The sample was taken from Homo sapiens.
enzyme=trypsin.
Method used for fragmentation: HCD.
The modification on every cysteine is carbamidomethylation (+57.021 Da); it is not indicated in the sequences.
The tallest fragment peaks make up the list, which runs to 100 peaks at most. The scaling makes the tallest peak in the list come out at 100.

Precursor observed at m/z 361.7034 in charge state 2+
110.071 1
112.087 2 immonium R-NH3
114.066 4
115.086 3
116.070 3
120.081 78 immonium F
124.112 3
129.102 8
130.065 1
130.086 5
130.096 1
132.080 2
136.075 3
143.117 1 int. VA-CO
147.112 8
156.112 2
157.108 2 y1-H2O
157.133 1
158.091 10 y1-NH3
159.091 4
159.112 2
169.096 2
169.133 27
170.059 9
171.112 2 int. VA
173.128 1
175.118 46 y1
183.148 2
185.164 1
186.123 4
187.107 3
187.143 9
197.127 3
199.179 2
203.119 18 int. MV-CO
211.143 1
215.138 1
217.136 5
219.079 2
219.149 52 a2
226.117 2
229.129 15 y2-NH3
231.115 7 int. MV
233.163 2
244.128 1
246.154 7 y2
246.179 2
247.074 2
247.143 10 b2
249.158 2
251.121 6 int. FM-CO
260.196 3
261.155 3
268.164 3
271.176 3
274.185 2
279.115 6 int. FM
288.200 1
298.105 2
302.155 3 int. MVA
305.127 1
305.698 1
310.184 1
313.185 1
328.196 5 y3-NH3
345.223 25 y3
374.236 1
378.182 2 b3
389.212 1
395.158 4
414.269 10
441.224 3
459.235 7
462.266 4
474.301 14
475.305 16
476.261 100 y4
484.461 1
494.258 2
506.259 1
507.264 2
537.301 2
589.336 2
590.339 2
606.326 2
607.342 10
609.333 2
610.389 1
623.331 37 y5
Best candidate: VFMVAR (confidence 95%)
Modified residues: none; Chemical formula: C33H55N9O7S; Theoretical neutral mass: 721.3945 Da; Mass error: -3.1 ppm; Backbone bonds with an ion: 5 of 5; Protein: Mitochondrial potassium channel (CCDC51, Q96ER9); Residues: 108-113; Neutral mass: 721.392 Da